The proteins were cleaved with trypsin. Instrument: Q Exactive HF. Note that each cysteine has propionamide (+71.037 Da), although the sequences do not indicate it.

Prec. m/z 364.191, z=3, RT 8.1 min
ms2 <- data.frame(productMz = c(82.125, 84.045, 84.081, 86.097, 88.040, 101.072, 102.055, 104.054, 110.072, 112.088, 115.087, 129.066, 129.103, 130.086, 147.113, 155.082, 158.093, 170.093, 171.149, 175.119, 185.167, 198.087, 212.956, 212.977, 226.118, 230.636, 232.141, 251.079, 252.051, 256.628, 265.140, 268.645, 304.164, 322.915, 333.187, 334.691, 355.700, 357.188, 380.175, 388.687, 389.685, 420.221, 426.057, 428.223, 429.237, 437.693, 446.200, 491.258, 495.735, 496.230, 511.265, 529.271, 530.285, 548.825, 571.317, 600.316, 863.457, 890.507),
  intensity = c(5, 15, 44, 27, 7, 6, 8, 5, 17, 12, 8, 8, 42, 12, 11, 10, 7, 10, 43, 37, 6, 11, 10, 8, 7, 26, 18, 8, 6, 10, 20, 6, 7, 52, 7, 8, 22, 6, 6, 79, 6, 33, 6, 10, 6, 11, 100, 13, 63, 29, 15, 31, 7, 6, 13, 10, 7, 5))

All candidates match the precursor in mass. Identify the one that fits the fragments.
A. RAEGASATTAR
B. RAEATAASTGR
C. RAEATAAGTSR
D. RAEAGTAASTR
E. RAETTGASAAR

B

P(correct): 0.99
Marked peaks: [(175.119, "y(1)"), (420.221, "y(4)"), (529.271, "b(5)"), (265.140, "b(5)++"), (232.141, "y(2)"), (84.045, "imm. E-H2O"), (511.265, "b(5)-H2O"), (491.258, "y(5)"), (112.088, "imm. R-NH3"), (170.093, "b(3)-H2O++"), (256.628, "b(5)-NH3++"), (428.223, "b(4)"), (600.316, "b(6)"), (102.055, "imm. E"), (158.093, "y(1)-NH3"), (333.187, "y(3)"), (357.188, "b(3)")]